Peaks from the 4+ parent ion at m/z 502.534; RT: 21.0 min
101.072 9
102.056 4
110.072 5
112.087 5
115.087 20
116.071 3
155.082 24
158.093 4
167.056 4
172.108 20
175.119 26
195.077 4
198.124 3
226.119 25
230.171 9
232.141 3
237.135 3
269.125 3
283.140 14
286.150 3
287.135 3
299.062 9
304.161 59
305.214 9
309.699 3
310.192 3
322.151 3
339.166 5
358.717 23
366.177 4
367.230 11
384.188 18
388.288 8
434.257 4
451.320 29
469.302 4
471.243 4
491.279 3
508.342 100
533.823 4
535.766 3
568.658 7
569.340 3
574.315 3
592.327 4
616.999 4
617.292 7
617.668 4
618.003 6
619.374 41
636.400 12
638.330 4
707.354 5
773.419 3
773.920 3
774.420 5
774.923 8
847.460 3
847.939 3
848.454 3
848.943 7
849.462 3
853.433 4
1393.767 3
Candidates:
#1 [TMTpro]-K[TMTpro]AEEAPRPTDER, probability 99%
Backbone bonds with an ion: 6 of 11; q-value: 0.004; Stretches of unproven order: K1-E3, P6-R7, P8-D10
Marked peaks: y1 (175.119) | y2 (304.161) | y5 (617.292) | y8²⁺ (471.243) | y9²⁺ (535.766) | b3²⁺ (469.302) | b4²⁺ (533.823) | b5²⁺ (569.340) | b10³⁺ (568.658) | y1-NH3 (158.093) | y2-H2O (286.150) | y2-NH3 (287.135) | immonium E (102.056) | immonium R-NH3 (112.087) | cleaved tag (305.214)

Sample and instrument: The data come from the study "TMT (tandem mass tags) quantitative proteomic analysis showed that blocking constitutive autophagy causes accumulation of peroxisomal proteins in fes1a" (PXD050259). The material is from Arabidopsis thaliana. Recorded for this sample: material: seedlings; medium: MS solid medium. Digest: trypsin. Instrument: Q Exactive HF; fragmentation: HCD.